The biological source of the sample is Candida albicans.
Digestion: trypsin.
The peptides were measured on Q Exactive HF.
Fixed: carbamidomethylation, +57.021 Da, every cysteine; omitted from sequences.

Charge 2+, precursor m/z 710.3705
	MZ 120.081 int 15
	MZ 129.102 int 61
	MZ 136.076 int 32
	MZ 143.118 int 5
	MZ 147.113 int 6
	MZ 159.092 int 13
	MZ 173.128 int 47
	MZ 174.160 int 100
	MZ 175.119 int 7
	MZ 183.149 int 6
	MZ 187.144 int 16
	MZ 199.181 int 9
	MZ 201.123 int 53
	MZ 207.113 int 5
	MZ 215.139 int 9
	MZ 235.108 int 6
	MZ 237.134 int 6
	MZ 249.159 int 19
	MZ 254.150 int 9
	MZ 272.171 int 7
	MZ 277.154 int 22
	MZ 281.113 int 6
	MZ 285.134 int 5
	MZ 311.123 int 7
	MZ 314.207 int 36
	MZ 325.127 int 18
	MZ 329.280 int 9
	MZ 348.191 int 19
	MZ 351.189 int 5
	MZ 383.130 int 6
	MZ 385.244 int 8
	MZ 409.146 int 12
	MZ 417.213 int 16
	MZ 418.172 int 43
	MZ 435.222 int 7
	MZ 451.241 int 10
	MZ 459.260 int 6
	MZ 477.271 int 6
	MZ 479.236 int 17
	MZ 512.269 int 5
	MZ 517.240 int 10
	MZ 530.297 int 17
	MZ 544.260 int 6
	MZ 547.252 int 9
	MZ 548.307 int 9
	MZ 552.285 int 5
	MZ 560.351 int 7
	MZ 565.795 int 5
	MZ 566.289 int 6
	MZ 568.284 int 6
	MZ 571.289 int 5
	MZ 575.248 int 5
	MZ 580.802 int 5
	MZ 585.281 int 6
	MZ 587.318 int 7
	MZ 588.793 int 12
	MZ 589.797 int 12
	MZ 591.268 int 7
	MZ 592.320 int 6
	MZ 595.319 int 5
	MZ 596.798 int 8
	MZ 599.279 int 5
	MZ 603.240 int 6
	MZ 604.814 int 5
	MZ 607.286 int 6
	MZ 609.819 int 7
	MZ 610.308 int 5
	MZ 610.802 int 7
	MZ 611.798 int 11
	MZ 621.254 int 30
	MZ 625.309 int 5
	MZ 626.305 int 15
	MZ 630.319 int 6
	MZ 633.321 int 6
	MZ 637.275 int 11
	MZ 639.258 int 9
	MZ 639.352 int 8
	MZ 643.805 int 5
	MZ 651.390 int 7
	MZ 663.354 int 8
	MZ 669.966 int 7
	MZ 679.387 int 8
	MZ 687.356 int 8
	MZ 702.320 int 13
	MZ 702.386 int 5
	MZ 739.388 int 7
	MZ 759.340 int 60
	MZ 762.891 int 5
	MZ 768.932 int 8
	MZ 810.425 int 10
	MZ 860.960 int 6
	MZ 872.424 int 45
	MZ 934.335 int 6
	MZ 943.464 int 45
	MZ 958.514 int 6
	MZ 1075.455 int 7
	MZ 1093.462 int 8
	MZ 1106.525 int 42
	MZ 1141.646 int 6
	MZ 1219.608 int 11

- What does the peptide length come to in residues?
  Length: 13 residues.

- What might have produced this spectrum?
  SIIYALGGQVHFD (probable, 90%)

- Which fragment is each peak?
  281.113 [y2], 418.172 [y3], 517.240 [y4], 702.320 [y6], 759.340 [y7], 872.424 [y8], 943.464 [y9], 1106.525 [y10], 1219.608 [y11], 610.308 [y11++], 201.123 [b2], 314.207 [b3], 477.271 [b4], 548.307 [b5], 459.260 [b4-H2O], 530.297 [b5-H2O], 173.128 [a2], 348.191 [internal-IYA], 120.081 [imm(F)], 136.076 [imm(Y)]

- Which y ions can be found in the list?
  y2, y3, y4, y6, y7, y8, y9, y10 and y11.

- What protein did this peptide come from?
  Secreted aspartic protease 6 (SAP6, Q5AC08), residues 309 to 321.

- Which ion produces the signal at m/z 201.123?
  m/z 201.123, ion b2, the first 2 residues (SI), charge 1+.